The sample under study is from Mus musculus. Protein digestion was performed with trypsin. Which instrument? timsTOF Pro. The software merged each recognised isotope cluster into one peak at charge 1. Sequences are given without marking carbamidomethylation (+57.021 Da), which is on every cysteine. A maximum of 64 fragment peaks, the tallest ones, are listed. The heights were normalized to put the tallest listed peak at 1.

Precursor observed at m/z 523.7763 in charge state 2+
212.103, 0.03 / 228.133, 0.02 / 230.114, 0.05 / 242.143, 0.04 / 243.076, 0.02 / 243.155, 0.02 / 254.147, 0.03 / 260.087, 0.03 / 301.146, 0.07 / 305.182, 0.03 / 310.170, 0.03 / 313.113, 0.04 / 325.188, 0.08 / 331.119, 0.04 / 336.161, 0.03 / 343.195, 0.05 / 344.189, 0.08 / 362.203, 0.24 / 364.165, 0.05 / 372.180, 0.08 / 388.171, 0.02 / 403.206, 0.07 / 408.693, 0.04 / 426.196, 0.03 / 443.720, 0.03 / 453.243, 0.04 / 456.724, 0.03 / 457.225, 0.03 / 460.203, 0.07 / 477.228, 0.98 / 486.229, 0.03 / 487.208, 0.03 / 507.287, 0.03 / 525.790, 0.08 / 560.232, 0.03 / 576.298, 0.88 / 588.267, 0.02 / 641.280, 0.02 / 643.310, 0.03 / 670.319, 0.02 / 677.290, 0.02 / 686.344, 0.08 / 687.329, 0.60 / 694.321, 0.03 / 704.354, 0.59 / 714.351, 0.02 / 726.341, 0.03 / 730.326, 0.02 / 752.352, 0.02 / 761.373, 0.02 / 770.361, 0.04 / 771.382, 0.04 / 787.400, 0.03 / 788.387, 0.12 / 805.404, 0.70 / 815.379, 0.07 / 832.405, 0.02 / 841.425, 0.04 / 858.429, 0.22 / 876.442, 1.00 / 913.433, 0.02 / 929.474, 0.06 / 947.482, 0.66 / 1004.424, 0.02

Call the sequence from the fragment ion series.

From precursor m/z 523.7763 and charge 2+, the neutral mass comes to 1045.538 Da.

y fragments, read from the C-terminus, starting with one water and one proton (19.018):
y? 305.182: +286.164 = a stretch that the mass alone does not identify
y? 362.203: +57.021 = G
y? 477.228: +115.025 = D
y? 576.298: +99.070 = V
y? 704.354: +128.056 = Q
y? 805.404: +101.050 = T
y? 876.442: +71.038 = A
y? 947.482: +71.040 = A
What is left from the last y ion to MH+: 99.06 = V

Reading, N- to C-terminus: VAATQVDG[286.164 Da] (unresolved stretches are given as masses).

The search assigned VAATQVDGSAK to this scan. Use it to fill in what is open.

286.164 = SAK (calculated 286.164)
The peptide's calculated mass is 1045.540 Da.

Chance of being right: 99%
Explained peaks: 305.18 is y(3), 362.20 is y(4), 477.23 is y(5), 576.30 is y(6), 704.35 is y(7), 805.40 is y(8), 403.21 is y(8)^2+, 876.44 is y(9), 947.48 is y(10), 343.20 is b(4), 344.19 is y(4)-H2O, 460.20 is y(5)-NH3, 230.11 is y(5)-H2O^2+, 686.34 is y(7)-H2O, 687.33 is y(7)-NH3, 787.40 is y(8)-H2O, 858.43 is y(9)-H2O, 929.47 is y(10)-H2O, 325.19 is b(4)-H2O, 453.24 is b(5)-H2O, 228.13 is int(QV), 260.09 is int(DGS)